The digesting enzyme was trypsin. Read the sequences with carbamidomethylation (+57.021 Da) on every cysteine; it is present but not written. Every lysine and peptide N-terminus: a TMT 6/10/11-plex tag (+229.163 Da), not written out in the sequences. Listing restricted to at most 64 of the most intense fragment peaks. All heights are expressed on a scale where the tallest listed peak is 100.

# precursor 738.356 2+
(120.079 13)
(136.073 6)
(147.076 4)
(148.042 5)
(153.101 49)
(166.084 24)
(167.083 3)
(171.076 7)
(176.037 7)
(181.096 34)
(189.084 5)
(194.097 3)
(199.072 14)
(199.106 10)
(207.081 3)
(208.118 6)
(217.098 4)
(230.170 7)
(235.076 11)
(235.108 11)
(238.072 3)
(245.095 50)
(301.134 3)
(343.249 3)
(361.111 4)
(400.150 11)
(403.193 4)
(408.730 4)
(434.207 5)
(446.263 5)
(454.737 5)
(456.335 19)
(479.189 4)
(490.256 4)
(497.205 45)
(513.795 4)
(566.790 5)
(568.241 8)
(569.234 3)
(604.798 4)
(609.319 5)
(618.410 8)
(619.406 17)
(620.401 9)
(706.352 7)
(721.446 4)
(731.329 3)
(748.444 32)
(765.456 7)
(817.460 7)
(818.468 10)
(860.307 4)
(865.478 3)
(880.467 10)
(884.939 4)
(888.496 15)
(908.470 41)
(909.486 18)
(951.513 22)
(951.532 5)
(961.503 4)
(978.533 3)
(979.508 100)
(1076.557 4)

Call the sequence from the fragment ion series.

In neutral form, the 2+ precursor at m/z 738.356 has a mass of 1474.697 Da.

For the y series, read from the C-terminus and start from water plus a proton (19.018):
y1 166.084: +147.066 = F
y3 400.150: +234.066 = maybe M(+15.99) + S; order not shown
y4 497.205: +97.055 = P
y5 568.241: +71.036 = A
MH+ minus the last y ion: 907.46 = a stretch that the mass alone does not identify

b ions, from the N-terminus, starting at a proton (1.007):
b1 343.249: +342.242 = L/I with the terminal +229.16
b2 456.335: +113.086 = L/I
b3 619.406: +163.071 = Y
b4 748.444: +129.038 = E
b5 908.470: +160.026 = C(+57.02)
b6 979.508: +71.038 = A
b7 1076.557: +97.049 = P
Step from the last b ion to MH+ less water: 381.14 = a stretch that the mass alone does not identify

Reading, N- to C-terminus: LLYECAP[234.066 Da]F (unresolved stretches are given as masses). Mass does not tell L from I, so L stands for either.

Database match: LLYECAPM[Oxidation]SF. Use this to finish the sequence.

M[Oxidation]S accounts for the 234.066 gap (calc. 234.067).
Peptide mass: 1474.704 Da (calculated).

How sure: confident
Marked peaks: imm F (120.079), y1 (166.084), internal-PM[Oxidation]-CO (217.098), whole tag (230.170), internal-M[Oxidation]S (235.076), y2-H2O (235.108), internal-PM[Oxidation] (245.095), b1 (343.249), y3 (400.150), b2 (456.335), y4-H2O (479.189), y4 (497.205), y5 (568.241), b3 (619.406), precursor-CH4SO++ (706.352), b4 (748.444), b5 (908.470), a6 (951.513), b6-H2O (961.503), b6 (979.508), b7 (1076.557)